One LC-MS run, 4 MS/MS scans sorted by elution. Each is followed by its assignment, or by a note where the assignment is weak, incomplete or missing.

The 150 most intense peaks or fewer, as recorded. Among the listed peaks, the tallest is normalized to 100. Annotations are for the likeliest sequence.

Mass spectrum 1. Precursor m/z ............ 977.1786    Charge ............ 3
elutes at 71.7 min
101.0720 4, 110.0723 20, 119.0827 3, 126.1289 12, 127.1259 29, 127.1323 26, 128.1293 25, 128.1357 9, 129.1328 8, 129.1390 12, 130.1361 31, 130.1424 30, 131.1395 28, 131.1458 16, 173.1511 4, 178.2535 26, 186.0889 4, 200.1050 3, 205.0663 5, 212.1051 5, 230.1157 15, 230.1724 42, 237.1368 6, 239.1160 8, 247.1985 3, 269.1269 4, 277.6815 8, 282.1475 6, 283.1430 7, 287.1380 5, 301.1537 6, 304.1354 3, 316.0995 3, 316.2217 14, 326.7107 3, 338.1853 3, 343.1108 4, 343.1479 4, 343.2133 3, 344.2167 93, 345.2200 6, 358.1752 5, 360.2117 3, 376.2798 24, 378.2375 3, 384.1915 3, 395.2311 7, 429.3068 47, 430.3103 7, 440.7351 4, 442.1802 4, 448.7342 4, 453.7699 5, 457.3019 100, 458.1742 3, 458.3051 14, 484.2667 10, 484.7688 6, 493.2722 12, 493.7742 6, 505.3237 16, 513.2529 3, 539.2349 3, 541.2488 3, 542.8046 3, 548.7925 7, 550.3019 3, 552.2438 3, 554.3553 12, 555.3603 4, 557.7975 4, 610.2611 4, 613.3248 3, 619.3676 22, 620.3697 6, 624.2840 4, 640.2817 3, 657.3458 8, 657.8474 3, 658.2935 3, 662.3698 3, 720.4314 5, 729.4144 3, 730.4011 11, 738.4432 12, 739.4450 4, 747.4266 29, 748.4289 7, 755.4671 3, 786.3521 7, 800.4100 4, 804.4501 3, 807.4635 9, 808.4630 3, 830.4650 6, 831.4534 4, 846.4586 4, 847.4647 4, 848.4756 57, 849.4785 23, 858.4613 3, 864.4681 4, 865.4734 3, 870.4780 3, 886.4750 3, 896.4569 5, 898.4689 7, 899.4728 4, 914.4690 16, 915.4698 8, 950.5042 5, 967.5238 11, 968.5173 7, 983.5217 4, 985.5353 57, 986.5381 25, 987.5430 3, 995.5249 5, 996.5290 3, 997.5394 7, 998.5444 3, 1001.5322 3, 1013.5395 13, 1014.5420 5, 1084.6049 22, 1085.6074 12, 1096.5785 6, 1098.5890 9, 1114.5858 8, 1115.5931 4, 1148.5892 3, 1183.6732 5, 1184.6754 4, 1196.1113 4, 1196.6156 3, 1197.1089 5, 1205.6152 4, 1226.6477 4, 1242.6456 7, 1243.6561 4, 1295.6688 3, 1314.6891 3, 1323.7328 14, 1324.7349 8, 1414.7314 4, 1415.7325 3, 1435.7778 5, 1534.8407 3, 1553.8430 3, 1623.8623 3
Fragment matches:
* 376.2798 = y1 +K[TMT6plex]
* 505.3237 = y2 +E
* 619.3676 = y3 +N
* 747.4266 = y4 +Q
* 848.4756 = y5 +T
* 985.5353 = y6 +H
* 493.2722 = y6^2
* 1084.6049 = y7 +V
* 542.8046 = y7^2
* 1183.6732 = y8 +V
* 344.2167 = b1 +[TMT6plex]-N
* 457.3019 = b2 +L
* 554.3553 = b3 +P
* 914.4690 = b6 +P[Oxidation]SC[Carbamidomethyl]
* 1013.5395 = b7 +V
* 1114.5858 = b8 +T
* 1242.6456 = b9 +Q
* 1414.7314 = b11 +AT
* 729.4144 = y4-H2O
* 730.4011 = y4-NH3
* 830.4650 = y5-H2O
* 831.4534 = y5-NH3
* 967.5238 = y6-H2O
* 484.2667 = y6-H2O^2
* 657.3458 = y9-NH3^2
* 1323.7328 = y10-CH4SO
* 800.4100 = y12-NH3^2
* 896.4569 = b6-H2O
* 995.5249 = b7-H2O
* 1096.5785 = b8-H2O
* 1295.6688 = b10-H2O
* 316.2217 = a1
* 429.3068 = a2
* 886.4750 = a6
* 186.0889 = int(QG)
* 200.1050 = int(QA)
* 205.0663 = int(GM[Oxidation])
* 212.1051 = int(TQ-H2O)
* 230.1157 = int(TQ)
* 237.1368 = int(VH)
* 239.1160 = int(HT)
* 269.1269 = int(TQG-H2O)
* 283.1430 = int(TQA-H2O)
* 287.1380 = int(TQG)
* 301.1537 = int(TQA)
* 304.1354 = int(GM[Oxidation]V)
* 338.1853 = int(VHT)
* 358.1752 = int(ATQG)
* 458.1742 = int(PP[Oxidation]SC[Carbamidomethyl])
* 658.2935 = int(PP[Oxidation]SC[Carbamidomethyl]VT)
* 101.0720 = Q immonium
* 110.0723 = H immonium
* 230.1724 = tag ion
* 126.1289 = tag reporter
* 127.1259 = tag reporter
* 127.1323 = tag reporter
* 128.1293 = tag reporter
* 128.1357 = tag reporter
* 129.1328 = tag reporter
* 129.1390 = tag reporter
* 130.1361 = tag reporter
* 130.1424 = tag reporter
* 131.1395 = tag reporter
* 131.1458 = tag reporter
* 345.2200 = b1 isotope
* 430.3103 = a2 isotope
* 458.3051 = b2 isotope
* 484.7688 = y6-H2O^2 isotope
* 493.7742 = y6^2 isotope
* 555.3603 = b3 isotope
* 620.3697 = y3 isotope
* 657.8474 = y9-NH3^2 isotope
* 748.4289 = y4 isotope
* 849.4785 = y5 isotope
* 915.4698 = b6 isotope
* 986.5381 = y6 isotope
* 987.5430 = y6 2nd isotope
* 996.5290 = b7-H2O isotope
* 1014.5420 = b7 isotope
* 1085.6074 = y7 isotope
* 1115.5931 = b8 isotope
* 1184.6754 = y8 isotope
* 1243.6561 = b9 isotope
* 1324.7349 = y10-CH4SO isotope
* 1415.7325 = b11 isotope
Proposed sequence: [TMT6plex]-NLPP[Oxidation]SC[Carbamidomethyl]VTQATQGM[Oxidation]VVHTQNEK[TMT6plex], 0.65

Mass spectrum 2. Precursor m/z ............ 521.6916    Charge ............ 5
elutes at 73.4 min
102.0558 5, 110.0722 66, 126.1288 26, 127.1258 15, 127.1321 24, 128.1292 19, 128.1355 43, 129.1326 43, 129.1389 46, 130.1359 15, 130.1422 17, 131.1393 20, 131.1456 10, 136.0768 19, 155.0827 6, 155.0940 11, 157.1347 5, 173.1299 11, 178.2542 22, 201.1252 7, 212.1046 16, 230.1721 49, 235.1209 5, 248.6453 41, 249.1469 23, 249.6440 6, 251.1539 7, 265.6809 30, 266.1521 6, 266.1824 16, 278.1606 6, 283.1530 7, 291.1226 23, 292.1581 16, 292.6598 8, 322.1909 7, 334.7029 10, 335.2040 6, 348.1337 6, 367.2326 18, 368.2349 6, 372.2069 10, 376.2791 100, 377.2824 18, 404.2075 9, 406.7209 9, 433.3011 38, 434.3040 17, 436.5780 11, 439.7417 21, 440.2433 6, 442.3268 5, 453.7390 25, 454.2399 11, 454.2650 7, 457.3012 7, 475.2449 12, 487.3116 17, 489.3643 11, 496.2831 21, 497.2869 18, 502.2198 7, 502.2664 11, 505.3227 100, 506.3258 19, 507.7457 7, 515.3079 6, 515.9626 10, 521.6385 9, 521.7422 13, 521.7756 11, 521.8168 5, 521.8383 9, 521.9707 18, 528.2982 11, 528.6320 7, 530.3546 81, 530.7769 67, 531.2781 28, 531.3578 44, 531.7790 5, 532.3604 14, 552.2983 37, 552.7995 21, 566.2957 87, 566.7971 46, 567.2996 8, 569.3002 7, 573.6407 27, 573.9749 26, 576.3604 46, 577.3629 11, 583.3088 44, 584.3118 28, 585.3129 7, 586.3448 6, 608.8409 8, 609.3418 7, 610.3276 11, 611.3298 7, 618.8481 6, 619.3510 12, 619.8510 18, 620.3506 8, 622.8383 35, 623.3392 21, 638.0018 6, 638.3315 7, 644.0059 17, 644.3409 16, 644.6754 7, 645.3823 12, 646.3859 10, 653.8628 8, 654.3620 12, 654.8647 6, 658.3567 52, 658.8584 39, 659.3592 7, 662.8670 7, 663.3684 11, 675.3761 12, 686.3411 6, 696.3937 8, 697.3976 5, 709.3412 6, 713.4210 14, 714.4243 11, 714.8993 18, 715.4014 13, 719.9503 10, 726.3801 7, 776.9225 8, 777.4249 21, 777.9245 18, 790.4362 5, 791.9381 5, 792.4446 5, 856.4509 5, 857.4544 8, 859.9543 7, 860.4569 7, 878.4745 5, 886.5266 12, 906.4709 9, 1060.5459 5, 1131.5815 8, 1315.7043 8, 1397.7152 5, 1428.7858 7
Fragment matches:
* 376.2791 = y1 +K[TMT6plex]
* 505.3227 = y2 +E
* 576.3604 = y3 +A
* 886.5266 = y6 +PNV
* 251.1539 = b2^2 +[TMT6plex]-RD
* 372.2069 = b4^2 +QN
* 906.4709 = b5 +Y
* 453.7390 = b5^2
* 502.2664 = b6^2 +P
* 1060.5459 = b7 +G
* 530.7769 = b7^2
* 1131.5815 = b8 +A
* 566.2957 = b8^2
* 622.8383 = b9^2 +I
* 1315.7043 = b10 +A
* 658.3567 = b10^2
* 1428.7858 = b11 +I
* 714.8993 = b11^2
* 859.9543 = b13^2 +HH[Oxidation]
* 573.6407 = b13^3
* 644.0059 = b15^3 +PN
* 487.3116 = y2-H2O
* 726.3801 = b4-NH3
* 878.4745 = a5
* 155.0827 = int(PG)
* 212.1046 = int(PN)
* 291.1226 = int(HH[Oxidation])
* 322.1909 = int(AIH)
* 404.2075 = int(IHH[Oxidation])
* 475.2449 = int(AIHH[Oxidation])
* 502.2198 = int(HH[Oxidation]PN)
* 102.0558 = E immonium
* 110.0722 = H immonium
* 136.0768 = Y immonium
* 230.1721 = tag ion
* 126.1288 = tag reporter
* 127.1258 = tag reporter
* 127.1321 = tag reporter
* 128.1292 = tag reporter
* 128.1355 = tag reporter
* 129.1326 = tag reporter
* 129.1389 = tag reporter
* 130.1359 = tag reporter
* 130.1422 = tag reporter
* 131.1393 = tag reporter
* 131.1456 = tag reporter
* 377.2824 = y1 isotope
* 454.2399 = b5^2 isotope
* 506.3258 = y2 isotope
* 531.2781 = b7^2 isotope
* 531.7790 = b7^2 2nd isotope
* 566.7971 = b8^2 isotope
* 567.2996 = b8^2 2nd isotope
* 573.9749 = b13^3 isotope
* 577.3629 = y3 isotope
* 623.3392 = b9^2 isotope
* 644.3409 = b15^3 isotope
* 644.6754 = b15^3 2nd isotope
* 658.8584 = b10^2 isotope
* 659.3592 = b10^2 2nd isotope
* 715.4014 = b11^2 isotope
* 860.4569 = b13^2 isotope
Proposed sequence: [TMT6plex]-RDQNYPGAIAIHH[Oxidation]PNVAEK[TMT6plex], 0.35; or [TMT6plex]-RDQNYPGAIAIH[Oxidation]HPNVAEK[TMT6plex], 0.35

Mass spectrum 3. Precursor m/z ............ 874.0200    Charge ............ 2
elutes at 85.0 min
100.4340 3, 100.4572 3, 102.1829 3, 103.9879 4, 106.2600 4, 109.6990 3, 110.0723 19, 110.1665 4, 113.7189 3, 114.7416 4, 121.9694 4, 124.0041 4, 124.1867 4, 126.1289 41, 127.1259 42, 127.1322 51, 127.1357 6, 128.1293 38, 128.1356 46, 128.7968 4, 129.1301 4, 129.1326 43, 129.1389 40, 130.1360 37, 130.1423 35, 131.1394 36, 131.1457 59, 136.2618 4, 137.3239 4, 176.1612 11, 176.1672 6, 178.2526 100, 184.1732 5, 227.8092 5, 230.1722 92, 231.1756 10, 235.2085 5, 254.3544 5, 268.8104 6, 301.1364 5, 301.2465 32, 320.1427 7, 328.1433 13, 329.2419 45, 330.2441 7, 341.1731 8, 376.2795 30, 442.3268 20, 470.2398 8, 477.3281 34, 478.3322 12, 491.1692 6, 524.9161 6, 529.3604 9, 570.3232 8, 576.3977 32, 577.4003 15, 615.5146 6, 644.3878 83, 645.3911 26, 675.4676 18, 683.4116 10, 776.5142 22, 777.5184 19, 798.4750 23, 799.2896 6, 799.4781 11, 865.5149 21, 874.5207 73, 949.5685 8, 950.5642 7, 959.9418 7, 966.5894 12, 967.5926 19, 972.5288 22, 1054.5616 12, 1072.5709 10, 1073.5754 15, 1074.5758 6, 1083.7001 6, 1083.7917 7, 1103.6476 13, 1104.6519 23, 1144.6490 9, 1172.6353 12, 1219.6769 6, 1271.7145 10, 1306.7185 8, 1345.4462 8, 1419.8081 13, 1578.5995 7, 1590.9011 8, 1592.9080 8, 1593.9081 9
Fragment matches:
* 376.2795 = y1 +K[TMT6plex]
* 477.3281 = y2 +T
* 576.3977 = y3 +V
* 675.4676 = y4 +V
* 776.5142 = y5 +T
* 966.5894 = y6 +W[Trp->Kynurenin]
* 1103.6476 = y7 +H
* 329.2419 = b1 +[TMT6plex]-V
* 442.3268 = b2 +L
* 529.3604 = b3 +S
* 644.3878 = b4 +D
* 1072.5709 = b7 +HW[Trp->Kynurenin]T
* 949.5685 = y6-NH3
* 1054.5616 = b7-H2O
* 301.2465 = a1
* 328.1433 = int(HW[Trp->Kynurenin])
* 110.0723 = H immonium
* 230.1722 = tag ion
* 126.1289 = tag reporter
* 127.1259 = tag reporter
* 127.1322 = tag reporter
* 127.1357 = tag reporter
* 128.1293 = tag reporter
* 128.1356 = tag reporter
* 129.1301 = tag reporter
* 129.1326 = tag reporter
* 129.1389 = tag reporter
* 130.1360 = tag reporter
* 130.1423 = tag reporter
* 131.1394 = tag reporter
* 131.1457 = tag reporter
* 231.1756 = tag ion isotope
* 330.2441 = b1 isotope
* 478.3322 = y2 isotope
* 577.4003 = y3 isotope
* 645.3911 = b4 isotope
* 777.5184 = y5 isotope
* 950.5642 = y6-NH3 isotope
Proposed sequence: [TMT6plex]-VLSDHW[Trp->Kynurenin]TVVTK[TMT6plex], 0.90
Monoisotopic mass: 1746.0082 Da
Error: +9.9 ppm
Matched intensity: 64%

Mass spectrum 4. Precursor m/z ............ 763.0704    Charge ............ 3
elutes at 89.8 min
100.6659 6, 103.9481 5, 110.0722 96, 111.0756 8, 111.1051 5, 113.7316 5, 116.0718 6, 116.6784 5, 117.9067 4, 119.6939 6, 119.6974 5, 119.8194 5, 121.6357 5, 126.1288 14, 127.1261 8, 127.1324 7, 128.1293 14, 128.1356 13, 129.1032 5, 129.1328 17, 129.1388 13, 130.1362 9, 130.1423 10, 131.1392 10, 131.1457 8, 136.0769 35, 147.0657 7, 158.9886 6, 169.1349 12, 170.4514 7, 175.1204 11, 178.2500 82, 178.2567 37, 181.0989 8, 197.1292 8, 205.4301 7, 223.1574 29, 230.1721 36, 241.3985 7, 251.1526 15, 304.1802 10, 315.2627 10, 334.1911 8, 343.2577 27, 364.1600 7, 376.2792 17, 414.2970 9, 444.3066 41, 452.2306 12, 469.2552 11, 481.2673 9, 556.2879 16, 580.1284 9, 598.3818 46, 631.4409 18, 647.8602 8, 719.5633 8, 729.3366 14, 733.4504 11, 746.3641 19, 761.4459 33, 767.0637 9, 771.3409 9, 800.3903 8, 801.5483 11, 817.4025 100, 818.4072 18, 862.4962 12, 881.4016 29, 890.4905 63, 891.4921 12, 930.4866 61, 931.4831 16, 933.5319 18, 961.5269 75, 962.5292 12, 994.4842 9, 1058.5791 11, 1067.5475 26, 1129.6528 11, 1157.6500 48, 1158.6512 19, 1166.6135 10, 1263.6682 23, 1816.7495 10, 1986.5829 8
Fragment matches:
* 175.1204 = y1 +R
* 343.2577 = b1 +[TMT6plex]-L
* 444.3066 = b2 +T
* 598.3818 = b4 +PG
* 761.4459 = b5 +Y
* 890.4905 = b6 +E
* 961.5269 = b7 +A
* 1058.5791 = b8 +P
* 1157.6500 = b9 +V
* 647.8602 = b10^2 +H
* 469.2552 = y4-CH4SO
* 556.2879 = y5-CH4SO
* 315.2627 = a1
* 733.4504 = a5
* 862.4962 = a6
* 933.5319 = a7
* 1129.6528 = a9
* 334.1911 = int(PVH)
* 110.0722 = H immonium
* 136.0769 = Y immonium
* 230.1721 = tag ion
* 126.1288 = tag reporter
* 127.1261 = tag reporter
* 127.1324 = tag reporter
* 128.1293 = tag reporter
* 128.1356 = tag reporter
* 129.1328 = tag reporter
* 129.1388 = tag reporter
* 130.1362 = tag reporter
* 130.1423 = tag reporter
* 131.1392 = tag reporter
* 131.1457 = tag reporter
* 111.0756 = H immonium isotope
* 891.4921 = b6 isotope
* 962.5292 = b7 isotope
* 1158.6512 = b9 isotope
Proposed sequence: [TMT6plex]-LTPGYEAPVHIAWSPM[Oxidation]NR picked at isotope +3, 0.65; or [TMT6plex]-LTPGYEAPVHIAWSPM[Oxidation]N[Deamidated]R picked at isotope +2, 0.25; or [TMT6plex]-LTPGYEAPVHIAW[Oxidation]SPMNR picked at isotope +3, 0.05

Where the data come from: The sample was prepared from Desulfitobacterium hafniense DCB-2. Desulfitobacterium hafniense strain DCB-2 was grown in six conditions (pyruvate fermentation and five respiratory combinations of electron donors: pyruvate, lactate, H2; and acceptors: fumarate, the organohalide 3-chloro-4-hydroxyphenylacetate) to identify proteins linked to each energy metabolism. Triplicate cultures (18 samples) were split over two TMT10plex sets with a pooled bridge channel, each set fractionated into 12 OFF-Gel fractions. Sample conditions: strain: DCB-2; material: cells; extract: OFF-Gel peptide fraction; fraction: 09. The proteins had been digested by trypsin. Tandem mass spectra were obtained on Orbitrap Fusion Lumos by means of HCD fragmentation.